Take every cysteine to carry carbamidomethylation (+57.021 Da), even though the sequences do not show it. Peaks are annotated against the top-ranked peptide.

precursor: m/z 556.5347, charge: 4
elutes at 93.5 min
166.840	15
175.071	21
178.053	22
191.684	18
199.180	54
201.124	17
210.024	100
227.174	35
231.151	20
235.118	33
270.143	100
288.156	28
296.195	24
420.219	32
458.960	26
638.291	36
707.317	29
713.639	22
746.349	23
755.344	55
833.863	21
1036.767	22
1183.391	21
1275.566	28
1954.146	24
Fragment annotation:
y4: 420.219
y13: 1275.566
y13++: 638.291
y15++ +PH: 755.344
b2 +SS: 175.071
b3 +L: 288.156
y15-H2O++: 746.349
b3-H2O: 270.143
Proposed sequence: SSLILSLPHGYSGAGPEHSSAR
Assignment confidence: 0.60
Other possibilities: another sequence or form (0.40)

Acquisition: The study covers Leishmania tarentolae and Trypanosoma cruzi cruzi. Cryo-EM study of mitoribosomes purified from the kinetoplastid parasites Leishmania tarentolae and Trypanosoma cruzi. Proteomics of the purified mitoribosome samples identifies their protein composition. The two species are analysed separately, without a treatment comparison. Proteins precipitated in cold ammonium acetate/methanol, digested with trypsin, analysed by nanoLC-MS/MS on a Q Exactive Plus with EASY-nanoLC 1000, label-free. Digestion protease: trypsin.